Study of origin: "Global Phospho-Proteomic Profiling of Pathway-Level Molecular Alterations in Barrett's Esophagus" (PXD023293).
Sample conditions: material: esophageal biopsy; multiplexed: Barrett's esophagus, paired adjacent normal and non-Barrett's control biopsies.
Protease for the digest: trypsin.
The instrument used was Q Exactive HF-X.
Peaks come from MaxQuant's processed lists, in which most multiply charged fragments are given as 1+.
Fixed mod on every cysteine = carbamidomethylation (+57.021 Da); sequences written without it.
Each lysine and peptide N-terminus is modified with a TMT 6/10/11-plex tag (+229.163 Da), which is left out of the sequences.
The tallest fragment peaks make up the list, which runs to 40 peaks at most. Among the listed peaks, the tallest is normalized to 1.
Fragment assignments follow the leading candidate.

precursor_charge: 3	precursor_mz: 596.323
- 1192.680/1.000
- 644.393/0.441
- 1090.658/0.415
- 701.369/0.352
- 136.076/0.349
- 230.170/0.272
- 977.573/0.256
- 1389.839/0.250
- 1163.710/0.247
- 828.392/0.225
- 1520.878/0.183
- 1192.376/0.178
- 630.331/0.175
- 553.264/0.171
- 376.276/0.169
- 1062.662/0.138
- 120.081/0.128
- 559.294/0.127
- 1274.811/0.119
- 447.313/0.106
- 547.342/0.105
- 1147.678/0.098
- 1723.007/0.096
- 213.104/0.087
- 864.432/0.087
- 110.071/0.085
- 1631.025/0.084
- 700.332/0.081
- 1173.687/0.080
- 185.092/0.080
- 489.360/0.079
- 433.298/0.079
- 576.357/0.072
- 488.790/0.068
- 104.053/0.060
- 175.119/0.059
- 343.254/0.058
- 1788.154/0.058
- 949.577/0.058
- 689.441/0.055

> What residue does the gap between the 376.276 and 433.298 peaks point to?
Peak-to-peak difference 57.022; matches glycine (G), residue mass 57.021.

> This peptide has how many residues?
The peptide is 11 residues long.

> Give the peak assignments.
376.276 = y1 +K; 433.298 = y2 +G; 547.342 = y3 +N; 644.393 = y4 +P; 553.264 = b2 +YC; 700.332 = b3 +F; 828.392 = b4 +Q; 120.081 = imm F; 136.076 = imm Y; 230.170 = intact tag

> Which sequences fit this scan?
YCFQITTPNGK - 0.99

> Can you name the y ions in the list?
y1, y2, y3 and y4.

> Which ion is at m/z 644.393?
The signal at m/z 644.393 is annotated y4: the last 4 residues (PNGK), charge 1+.

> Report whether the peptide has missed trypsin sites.
Zero.

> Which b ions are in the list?
b2, b3 and b4.